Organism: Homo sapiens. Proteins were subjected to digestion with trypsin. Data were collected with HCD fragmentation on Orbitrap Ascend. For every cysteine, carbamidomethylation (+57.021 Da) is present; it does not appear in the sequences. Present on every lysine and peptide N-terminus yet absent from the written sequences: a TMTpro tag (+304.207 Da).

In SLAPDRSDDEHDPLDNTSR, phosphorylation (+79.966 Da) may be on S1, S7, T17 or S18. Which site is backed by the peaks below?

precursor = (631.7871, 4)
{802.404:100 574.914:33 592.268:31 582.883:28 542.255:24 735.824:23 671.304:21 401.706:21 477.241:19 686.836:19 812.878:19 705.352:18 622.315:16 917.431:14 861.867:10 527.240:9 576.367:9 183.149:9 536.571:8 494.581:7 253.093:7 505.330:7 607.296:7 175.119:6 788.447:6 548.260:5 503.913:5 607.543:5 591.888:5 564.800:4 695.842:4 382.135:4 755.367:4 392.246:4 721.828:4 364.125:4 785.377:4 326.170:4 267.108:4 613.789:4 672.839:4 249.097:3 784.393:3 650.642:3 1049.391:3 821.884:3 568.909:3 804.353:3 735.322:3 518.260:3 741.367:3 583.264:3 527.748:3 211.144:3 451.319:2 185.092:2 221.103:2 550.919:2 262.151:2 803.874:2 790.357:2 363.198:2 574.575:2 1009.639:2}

The ions b2 at 505.330, b3 at 576.367 and b5 at 788.447 fit S7 and not S1. There is a fit between b12^3 at 574.914, y5 at 592.268 and y7 at 802.404 and S7, and none between b12^3 at 574.914, y5 at 592.268 and y7 at 802.404 and T17. Fits S7, not S18: b12^3 at 574.914, y5 at 592.268 and y7 at 802.404. Assigned site S7: SLAPDRS[Phospho]DDEHDPLDNTSR.

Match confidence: near certain, 99%
Labelled peaks: 175.119: y1, 183.149: PL-CO internal, 211.144: PL internal, 249.097: EH-H2O internal, 253.093: HD internal, 262.151: y2, 267.108: EH internal, 326.170: DPL internal, 363.198: y3, 364.125: DEH-H2O internal, 382.135: DEH internal, 392.246: b1, 401.706: y7^2, 477.241: y4, 505.330: b2, 527.748: y9^2, 536.571: b11^3, 564.800: b8-H3PO4^2, 574.914: b12^3, 576.367: b3, 583.264: y10-H2O^2, 592.268: y5, 607.296: parent-H3PO4^4, 607.543: parent-H3PO4^4 isotope, 613.789: b8^2, 622.315: b9-H3PO4^2, 671.304: b9^2, 686.836: b10-H3PO4^2, 705.352: y6, 735.824: b10^2, 755.367: b11-H3PO4^2, 784.393: y7-H2O, 785.377: y7-NH3, 788.447: b5, 802.404: y7, 804.353: b11^2, 812.878: b12-H3PO4^2, 861.867: b12^2, 917.431: y8